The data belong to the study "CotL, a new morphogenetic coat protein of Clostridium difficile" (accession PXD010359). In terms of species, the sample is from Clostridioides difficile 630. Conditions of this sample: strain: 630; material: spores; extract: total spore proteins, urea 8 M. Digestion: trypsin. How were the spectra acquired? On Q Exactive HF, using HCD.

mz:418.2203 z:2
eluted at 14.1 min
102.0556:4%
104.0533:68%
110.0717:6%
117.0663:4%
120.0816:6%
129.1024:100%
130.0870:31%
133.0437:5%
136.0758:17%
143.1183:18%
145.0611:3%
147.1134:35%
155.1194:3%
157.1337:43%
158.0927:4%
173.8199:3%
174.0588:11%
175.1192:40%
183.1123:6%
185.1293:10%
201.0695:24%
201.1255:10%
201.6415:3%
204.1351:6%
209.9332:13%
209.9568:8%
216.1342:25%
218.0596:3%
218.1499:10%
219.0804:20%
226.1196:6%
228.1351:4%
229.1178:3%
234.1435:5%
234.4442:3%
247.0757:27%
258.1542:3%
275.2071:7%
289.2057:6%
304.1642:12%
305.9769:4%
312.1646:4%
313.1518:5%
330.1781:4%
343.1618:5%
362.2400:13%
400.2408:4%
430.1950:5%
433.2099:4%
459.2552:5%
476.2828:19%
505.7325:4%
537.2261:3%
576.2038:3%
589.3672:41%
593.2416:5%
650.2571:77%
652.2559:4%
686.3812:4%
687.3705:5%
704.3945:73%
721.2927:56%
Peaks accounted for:
ion	m/z
y1	147.11
y2	275.21
y3	362.24
y4	476.28
y5	589.37
y6	704.39
b2	247.08
y1-H2O	129.10
y1-NH3	130.09
y4-NH3	459.26
y6-H2O	686.38
y6-NH3	687.37
a2	219.08
internal NSK-H2O	312.16
internal NSK	330.18
internal DLN	343.16
internal DLNS	430.20
M immonium	104.05
Top candidate: MDLNSKK 99%
Formula: C34H62N10O12S
Calculated monoisotopic mass: 834.4269 Da
Error: -1.1 ppm
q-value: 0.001
Source protein: Butyryl-CoA dehydrogenase (bcd2, Q18AQ1)
Residues: 1-7
Observed mass: 834.426 Da
Order not shown by the fragments: none